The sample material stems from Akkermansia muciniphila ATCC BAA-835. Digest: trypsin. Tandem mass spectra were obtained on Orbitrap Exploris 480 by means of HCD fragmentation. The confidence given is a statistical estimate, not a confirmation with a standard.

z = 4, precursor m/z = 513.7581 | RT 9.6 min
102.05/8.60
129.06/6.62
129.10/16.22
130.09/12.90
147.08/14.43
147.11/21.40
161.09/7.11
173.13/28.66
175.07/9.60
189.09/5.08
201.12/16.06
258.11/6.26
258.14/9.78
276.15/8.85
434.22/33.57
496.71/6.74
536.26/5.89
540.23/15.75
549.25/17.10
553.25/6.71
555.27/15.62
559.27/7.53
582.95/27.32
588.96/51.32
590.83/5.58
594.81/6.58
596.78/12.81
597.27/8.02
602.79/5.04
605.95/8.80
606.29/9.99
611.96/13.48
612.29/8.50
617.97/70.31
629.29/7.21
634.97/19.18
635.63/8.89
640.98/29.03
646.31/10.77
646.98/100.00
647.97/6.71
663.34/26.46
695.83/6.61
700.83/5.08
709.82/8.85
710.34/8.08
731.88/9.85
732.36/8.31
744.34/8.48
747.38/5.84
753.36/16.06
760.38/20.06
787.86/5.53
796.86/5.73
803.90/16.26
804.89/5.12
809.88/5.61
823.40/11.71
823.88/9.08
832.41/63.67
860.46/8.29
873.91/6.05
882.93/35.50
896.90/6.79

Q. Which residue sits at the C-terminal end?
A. Lysine, i.e. K.

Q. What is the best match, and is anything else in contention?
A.
  ISSTGSGHHRGDLVVDSAEK (0.99)

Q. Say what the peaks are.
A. 147.11 y1, 276.15 y2, 434.22 y4, 549.25 y5, 747.38 y7, 860.46 y8, 594.81 y11^2, 663.34 y12^2, 731.88 y13^2, 760.38 y14^2, 803.90 y15^2, 536.26 y15^3, 832.41 y16^2, 555.27 y16^3, 882.93 y17^2, 588.96 y17^3, 617.97 y18^3, 646.98 y19^3, 201.12 b2, 596.78 b12^2, 129.10 y1-H2O, 130.09 y1-NH3, 258.14 y2-H2O, 823.40 y16-H2O^2, 173.13 a2, 147.08 SS-CO internal, 161.09 ST-CO internal, 175.07 SS internal, 189.09 ST internal, 102.05 imm E